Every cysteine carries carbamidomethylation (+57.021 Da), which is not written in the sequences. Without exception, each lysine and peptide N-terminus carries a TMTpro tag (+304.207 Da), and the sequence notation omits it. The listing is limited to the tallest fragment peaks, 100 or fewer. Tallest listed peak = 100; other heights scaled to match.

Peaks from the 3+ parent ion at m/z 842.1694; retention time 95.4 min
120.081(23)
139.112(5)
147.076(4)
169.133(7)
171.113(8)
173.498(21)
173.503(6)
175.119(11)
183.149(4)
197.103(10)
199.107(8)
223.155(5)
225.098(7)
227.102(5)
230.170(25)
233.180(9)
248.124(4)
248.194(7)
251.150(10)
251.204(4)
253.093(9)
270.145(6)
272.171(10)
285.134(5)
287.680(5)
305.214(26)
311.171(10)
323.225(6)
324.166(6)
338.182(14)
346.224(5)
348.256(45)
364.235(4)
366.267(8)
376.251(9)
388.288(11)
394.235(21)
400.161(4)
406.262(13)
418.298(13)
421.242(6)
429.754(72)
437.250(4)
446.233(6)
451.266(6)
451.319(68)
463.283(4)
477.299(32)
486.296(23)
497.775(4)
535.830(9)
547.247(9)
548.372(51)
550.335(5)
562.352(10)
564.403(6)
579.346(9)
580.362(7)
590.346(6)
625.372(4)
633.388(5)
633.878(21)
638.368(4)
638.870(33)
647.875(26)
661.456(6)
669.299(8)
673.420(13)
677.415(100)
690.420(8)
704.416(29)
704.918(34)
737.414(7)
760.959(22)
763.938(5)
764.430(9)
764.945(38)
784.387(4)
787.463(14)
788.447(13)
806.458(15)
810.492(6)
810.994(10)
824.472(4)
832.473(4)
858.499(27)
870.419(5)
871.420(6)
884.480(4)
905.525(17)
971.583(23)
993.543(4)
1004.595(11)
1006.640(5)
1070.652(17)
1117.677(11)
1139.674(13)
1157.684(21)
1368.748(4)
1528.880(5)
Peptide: TAPVNALVSHLLVVEPEK
How sure: 0.99
Formula: C103[13C]14H196N24[15N]4O32 | Precursor error: -2.3 ppm | Backbone bonds with an ion: 16 of 17 | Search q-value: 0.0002 | Protein: Steroid hormone receptor ERR1 (Esrra, Q5QJV7) | Protein positions: 190-207 | Species: Rattus norvegicus
Marked peaks:
451.32 → y1
580.36 → y2
677.42 → y3
806.46 → y4
905.53 → y5
1004.60 → y6
1117.68 → y7
406.26 → b1
477.30 → b2
673.42 → b4
787.46 → b5
858.50 → b6
971.58 → b7
1070.65 → b8
1157.68 → b9
647.88 → b10(2+)
704.42 → b11(2+)
760.96 → b12(2+)
810.49 → b13(2+)
562.35 → y2-H2O
788.45 → y4-H2O
550.34 → y7-H2O(2+)
1139.67 → b9-H2O
638.87 → b10-H2O(2+)
311.17 → int. PVN
324.17 → int. VSH
338.18 → int. SHL
364.24 → int. HLL
437.25 → int. LVSH
451.27 → int. SHLL
305.21 → intact tag
704.92 → b11(2+) 13C
810.99 → b13(2+) 13C

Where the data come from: Organism of origin: Rattus norvegicus. Recorded for this sample: material: whole brain. The proteins had been digested by trypsin. Tandem mass spectra were obtained on Orbitrap Fusion by means of HCD fragmentation.